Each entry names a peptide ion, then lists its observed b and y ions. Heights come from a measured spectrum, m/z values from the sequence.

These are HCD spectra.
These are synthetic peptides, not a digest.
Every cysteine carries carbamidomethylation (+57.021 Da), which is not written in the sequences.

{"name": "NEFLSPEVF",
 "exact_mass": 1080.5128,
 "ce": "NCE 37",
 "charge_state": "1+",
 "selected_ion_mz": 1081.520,
 "masses": [166.086,244.093,265.155,391.161,394.197,491.250,504.245,578.282,591.277],
 "heights": [131,909,143,1000,17,134,19,9,19],
 "label": ["y1","b2","y2","b3","y3","y4","b4","y5","b5"]}

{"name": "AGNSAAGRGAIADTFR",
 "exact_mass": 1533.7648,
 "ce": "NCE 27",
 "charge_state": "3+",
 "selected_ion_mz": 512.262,
 "masses": [129.066,175.119,243.109,330.141,423.235,463.744,532.286,538.262,567.804,603.323,609.299,646.839,703.860,732.371,813.396],
 "heights": [134,105,84,52,358,57,309,184,983,1000,287,972,406,351,92],
 "label": ["b2","y1","b3","b4","y3","b11^2","y10^2","y4","y11^2","y12^2","y5","y13^2","y14^2","y15^2","b10"]}

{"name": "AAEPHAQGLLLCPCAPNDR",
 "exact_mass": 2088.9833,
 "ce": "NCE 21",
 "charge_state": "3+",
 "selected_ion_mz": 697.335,
 "masses": [175.119,415.185,438.222,494.764,495.200,501.242,551.306,551.742,572.279,608.284,631.322,705.331,732.309,795.382,829.362,875.437,909.941,988.521,1101.605,1261.636],
 "heights": [21,534,41,172,274,110,232,44,48,30,314,26,44,32,1000,89,19,263,237,164],
 "label": ["y1","y7^2","b9^2","b10^2","y8^2","y4","b11^2","y9^2","y5","y10^2","b12^2","b7","y6","b15^2","y7","b9","y16^2","b10","b11","b12"]}

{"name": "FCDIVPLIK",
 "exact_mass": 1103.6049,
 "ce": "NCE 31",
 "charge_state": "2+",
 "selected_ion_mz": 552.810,
 "masses": [147.113,260.197,308.106,423.133,470.334,479.276,569.402,682.486,797.513,957.544],
 "heights": [396,214,425,246,994,252,335,249,1000,316],
 "label": ["y1","y2","b2","b3","y4","y8^2","y5","y6","y7","y8"]}

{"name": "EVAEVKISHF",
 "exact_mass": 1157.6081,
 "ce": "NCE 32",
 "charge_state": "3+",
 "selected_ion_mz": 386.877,
 "masses": [166.086,229.118,300.155,303.145,316.182,365.716,390.177,430.237,465.756,503.261,631.356,730.425],
 "heights": [502,71,129,899,173,443,832,88,695,896,1000,519],
 "label": ["y1","b2","b3","y2","y5^2","y6^2","y3","y7^2","y8^2","y4","y5","y6"]}

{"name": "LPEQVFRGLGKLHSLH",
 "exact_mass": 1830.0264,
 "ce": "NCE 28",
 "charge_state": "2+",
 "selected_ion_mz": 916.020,
 "masses": [156.077,269.161,356.193,468.245,493.252,567.314,606.336,738.428,746.431,781.944,791.452,810.952,838.486,859.478,870.483,1040.589,1225.705,1264.727,1338.789,1475.848],
 "heights": [513,155,251,44,212,31,85,156,103,387,68,58,1000,214,51,100,136,40,163,126],
 "label": ["y1","y2","y3","b4","y4","b5","y5","b13^2","y13^2","b14^2","y7","y14^2","b15^2","y15^2","b7","b9","b11","y11","b12","b13"]}

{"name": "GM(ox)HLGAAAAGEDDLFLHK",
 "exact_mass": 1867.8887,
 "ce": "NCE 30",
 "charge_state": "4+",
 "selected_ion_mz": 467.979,
 "masses": [147.113,272.666,284.172,292.136,327.655,329.208,342.123,363.174,386.721,397.256,427.203,444.235,455.207,508.756,512.229,537.267,544.324,572.785,583.266,608.304,643.822,654.303,657.408,725.340,772.435,887.462,1016.505,1073.526,1144.563],
 "heights": [211,24,446,77,92,64,117,87,66,254,81,130,95,136,113,1000,436,698,454,204,31,555,227,274,216,566,93,286,60],
 "label": ["y1","y4^2","y2","b6^2","b7^2","y5^2","b3","b8^2","y6^2","y3","b10^2","y7^2","b4","y8^2","b5","y9^2","y4","y10^2","b6","y11^2","y12^2","b7","y5","b8","y6","y7","y8","y9","y10"]}

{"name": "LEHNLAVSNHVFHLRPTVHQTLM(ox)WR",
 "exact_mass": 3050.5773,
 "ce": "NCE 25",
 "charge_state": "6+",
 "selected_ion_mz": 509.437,
 "masses": [175.119,243.134,247.622,304.164,339.682,361.198,372.525,380.193,405.547,425.716,489.754,494.236,494.245,508.234,518.617,558.283,564.303,594.303,607.320,607.817,613.326,621.318,646.349,678.357,689.041,692.035,722.365,759.060,850.424],
 "heights": [30,29,46,83,83,44,40,84,20,39,20,230,230,105,35,69,38,1000,205,173,293,102,117,133,54,39,110,100,40],
 "label": ["y1","b2","b4^2","b5^2","b6^2","y2","b10^3","b3","b11^3","y6^2","b9^2","b4","y7^2","y3","y12^3","b10^2","y13^3","y9^2","b5","b11^2","y14^3","y4","y15^3","b6","b18^3","y16^3","y5","y18^3","y6"]}

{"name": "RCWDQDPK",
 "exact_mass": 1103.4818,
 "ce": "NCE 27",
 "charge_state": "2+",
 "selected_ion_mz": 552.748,
 "masses": [147.113,244.166,317.139,359.193,431.169,479.695,487.251,503.218,618.245,746.304,861.331,948.388,958.384],
 "heights": [31,920,3,4,3,2,58,4,122,14,1000,4,2],
 "label": ["y1","y2","b2","y3","b6^2","b7^2","y4","b3","b4","b5","b6","y7","b7"]}

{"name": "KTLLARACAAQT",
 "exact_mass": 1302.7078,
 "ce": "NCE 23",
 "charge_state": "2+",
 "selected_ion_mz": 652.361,
 "masses": [120.066,230.150,248.124,319.161,343.234,456.318,493.284,527.355,528.803,550.229,588.314,592.832,683.456,754.493,777.367,848.404,914.524,961.488,985.561,1056.598,1074.572,1175.620,1184.657],
 "heights": [34,48,101,24,21,47,40,19,144,20,25,1000,29,27,42,126,49,85,57,170,121,149,14],
 "label": ["y1","b2","y2","y3","b3","b4","b9^2","b5","b10^2","y5","y11^2","b11^2","b6","b7","y7","y8","b8","y9","b9","b10","y10","y11","b11"]}